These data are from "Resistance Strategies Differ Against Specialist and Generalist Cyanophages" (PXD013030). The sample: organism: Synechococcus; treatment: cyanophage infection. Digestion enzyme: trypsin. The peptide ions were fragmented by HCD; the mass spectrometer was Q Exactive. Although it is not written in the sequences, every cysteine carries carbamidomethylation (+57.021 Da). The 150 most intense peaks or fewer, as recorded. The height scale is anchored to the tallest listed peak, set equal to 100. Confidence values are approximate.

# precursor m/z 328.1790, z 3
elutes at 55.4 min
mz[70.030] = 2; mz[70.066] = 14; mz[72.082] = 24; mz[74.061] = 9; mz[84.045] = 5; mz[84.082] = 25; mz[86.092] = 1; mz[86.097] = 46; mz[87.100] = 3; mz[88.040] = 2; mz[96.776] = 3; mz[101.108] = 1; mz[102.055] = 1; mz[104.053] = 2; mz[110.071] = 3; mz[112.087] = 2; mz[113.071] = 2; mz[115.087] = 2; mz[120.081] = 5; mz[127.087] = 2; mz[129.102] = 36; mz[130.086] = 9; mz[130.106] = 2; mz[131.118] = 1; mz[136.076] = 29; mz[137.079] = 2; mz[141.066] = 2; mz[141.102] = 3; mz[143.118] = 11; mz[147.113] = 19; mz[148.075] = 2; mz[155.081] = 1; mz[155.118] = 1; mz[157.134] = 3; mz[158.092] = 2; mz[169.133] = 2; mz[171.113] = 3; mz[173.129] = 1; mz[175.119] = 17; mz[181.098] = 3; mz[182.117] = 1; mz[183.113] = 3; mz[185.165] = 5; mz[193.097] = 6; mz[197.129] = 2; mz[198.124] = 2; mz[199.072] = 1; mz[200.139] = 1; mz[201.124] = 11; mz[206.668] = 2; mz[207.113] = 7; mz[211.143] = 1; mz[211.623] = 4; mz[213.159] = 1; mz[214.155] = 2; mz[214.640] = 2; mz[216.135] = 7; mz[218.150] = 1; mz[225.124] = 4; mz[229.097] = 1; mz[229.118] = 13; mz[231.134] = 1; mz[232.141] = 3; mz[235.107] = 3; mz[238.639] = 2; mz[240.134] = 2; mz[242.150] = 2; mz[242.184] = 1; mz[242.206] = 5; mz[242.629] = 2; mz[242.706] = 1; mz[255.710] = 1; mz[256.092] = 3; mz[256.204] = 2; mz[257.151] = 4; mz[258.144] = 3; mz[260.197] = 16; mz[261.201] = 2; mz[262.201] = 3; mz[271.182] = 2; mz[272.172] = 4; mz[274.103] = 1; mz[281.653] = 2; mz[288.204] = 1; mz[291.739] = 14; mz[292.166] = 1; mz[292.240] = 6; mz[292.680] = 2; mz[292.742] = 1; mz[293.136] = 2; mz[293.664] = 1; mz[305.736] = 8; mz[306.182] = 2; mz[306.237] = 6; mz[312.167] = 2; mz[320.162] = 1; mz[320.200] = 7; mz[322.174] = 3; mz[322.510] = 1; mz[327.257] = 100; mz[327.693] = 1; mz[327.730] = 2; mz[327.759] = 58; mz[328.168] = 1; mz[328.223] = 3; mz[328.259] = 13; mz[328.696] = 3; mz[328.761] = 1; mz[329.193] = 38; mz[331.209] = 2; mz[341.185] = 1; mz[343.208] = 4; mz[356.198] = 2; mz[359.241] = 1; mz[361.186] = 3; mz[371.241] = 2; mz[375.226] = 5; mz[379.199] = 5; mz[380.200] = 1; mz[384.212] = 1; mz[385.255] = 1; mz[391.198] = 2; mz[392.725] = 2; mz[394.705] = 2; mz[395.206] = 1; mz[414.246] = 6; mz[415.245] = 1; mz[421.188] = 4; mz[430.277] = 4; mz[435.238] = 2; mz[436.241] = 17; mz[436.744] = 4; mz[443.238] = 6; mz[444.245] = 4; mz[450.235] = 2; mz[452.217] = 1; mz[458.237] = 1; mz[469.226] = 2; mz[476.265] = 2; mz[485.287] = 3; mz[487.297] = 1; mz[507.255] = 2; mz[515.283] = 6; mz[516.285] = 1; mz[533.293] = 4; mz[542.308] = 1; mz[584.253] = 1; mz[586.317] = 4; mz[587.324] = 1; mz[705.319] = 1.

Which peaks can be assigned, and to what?
  147.113 y1 +K
  74.061 y1^2+
  260.197 y2 +I
  375.226 y3 +D
  476.265 y4 +T
  238.639 y4^2+
  533.293 y5 +G
  216.135 b2 +SK
  379.199 b3 +Y
  450.235 b4 +A
  507.255 b5 +G
  129.102 y1-H2O
  130.086 y1-NH3
  515.283 y5-H2O
  258.144 y5-H2O^2+
  586.317 y6-H2O
  293.664 y6-H2O^2+
  198.124 b2-H2O
  361.186 b3-H2O
  181.098 b3-H2O^2+
  705.319 b7-H2O
  322.174 precursor-H2O^3+
  256.092 internal GTD-H2O
  274.103 internal GTD
  84.082 K-NH3 immonium
  86.097 L/I immonium
  88.040 D immonium
  101.108 K immonium
  136.076 Y immonium
  87.100 L/I immonium isotope
  130.106 y1-H2O isotope
  137.079 Y immonium isotope
  261.201 y2 isotope
  322.510 precursor-H2O^3+ isotope
  380.200 b3 isotope
  516.285 y5-H2O isotope
  587.324 y6-H2O isotope

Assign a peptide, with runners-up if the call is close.
SKYAGTDIK - 0.99

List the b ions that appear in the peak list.
b2, b3, b4 and b5.

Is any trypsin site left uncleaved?
Uncut after K2; total 1.